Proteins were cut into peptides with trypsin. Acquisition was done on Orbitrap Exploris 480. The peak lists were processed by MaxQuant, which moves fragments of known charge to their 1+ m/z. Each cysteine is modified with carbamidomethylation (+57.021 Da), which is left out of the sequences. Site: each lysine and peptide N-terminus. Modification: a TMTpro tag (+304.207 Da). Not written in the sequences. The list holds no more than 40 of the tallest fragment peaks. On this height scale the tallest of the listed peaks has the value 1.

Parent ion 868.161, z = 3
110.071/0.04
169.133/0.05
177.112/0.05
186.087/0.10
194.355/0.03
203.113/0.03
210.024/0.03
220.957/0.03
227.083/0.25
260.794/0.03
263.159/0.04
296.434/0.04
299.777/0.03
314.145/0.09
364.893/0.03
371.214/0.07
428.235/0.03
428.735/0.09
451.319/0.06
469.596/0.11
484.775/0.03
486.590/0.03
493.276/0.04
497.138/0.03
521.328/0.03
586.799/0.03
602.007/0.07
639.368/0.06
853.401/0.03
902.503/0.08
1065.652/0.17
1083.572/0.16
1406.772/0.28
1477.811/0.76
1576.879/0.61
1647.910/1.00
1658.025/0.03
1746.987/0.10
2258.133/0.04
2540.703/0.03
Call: KDVNPDEAVAVGAAIQGQVL
Est. probability: 0.90
Modified residues: only the fixed ones
Cleavages seen: 8 of 19
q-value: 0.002
Precursor neutral mass: 2601.461 Da
Identified fragments: 1647.910 = b10; 1477.811 = b8; 1576.879 = b9; 1406.772 = b7; 1065.652 = b4; 1746.987 = b11; 186.087 = QG internal; 314.145 = QGQ internal; 902.503 = b12++; 639.368 = b6++